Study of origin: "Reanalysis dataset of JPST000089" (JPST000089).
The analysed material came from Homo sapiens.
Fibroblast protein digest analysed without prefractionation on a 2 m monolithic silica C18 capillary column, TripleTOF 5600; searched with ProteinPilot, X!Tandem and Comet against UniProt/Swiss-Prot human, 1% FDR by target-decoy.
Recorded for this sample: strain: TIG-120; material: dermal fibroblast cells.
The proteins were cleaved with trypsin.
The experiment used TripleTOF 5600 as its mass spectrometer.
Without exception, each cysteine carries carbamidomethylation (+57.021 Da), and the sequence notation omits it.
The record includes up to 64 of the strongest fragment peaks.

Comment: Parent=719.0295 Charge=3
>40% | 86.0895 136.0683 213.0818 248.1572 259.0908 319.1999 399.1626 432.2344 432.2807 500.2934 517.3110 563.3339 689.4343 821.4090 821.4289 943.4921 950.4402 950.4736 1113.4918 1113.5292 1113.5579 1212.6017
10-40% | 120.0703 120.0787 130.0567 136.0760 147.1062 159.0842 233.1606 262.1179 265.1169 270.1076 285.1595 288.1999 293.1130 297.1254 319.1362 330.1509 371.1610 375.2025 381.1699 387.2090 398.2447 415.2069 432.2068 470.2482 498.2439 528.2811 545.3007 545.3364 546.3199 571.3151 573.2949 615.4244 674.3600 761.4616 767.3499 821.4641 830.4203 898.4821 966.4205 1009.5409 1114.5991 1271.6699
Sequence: IFNGIPDWVYEEEMLATK
Confidence: 99%
Mods: none; Elemental formula: C100H147N21O30S; Precursor error: +15.0 ppm; Explained intensity: 41%; Protein match: Prolyl endopeptidase FAP (FAP, Q12884); Taxon: Homo sapiens; Precursor neutral mass: 2154.067 Da; Order taken from the database: I1-N3, P6-W8, T17-K18
Fragment ions:
ion	m/z
y_2	248.1572
y_3	319.1999
y_4	432.2807
y_5	563.3339
y_7	821.4090
y_8	950.4402
y_9	1113.5292
y_10	1212.6017
b_3	375.2025
b_4	432.2344
b_5	545.3007
b_8	943.4921
y_6-H2O	674.3600
b_4-NH3	415.2069
b_5-NH3	528.2811
a_2	233.1606
a_5	517.3110
internal NGI	285.1595
internal FNG	319.1362
internal PDW	399.1626
internal PDWV	498.2439
Imm-F	120.0787
Imm-Y	136.0760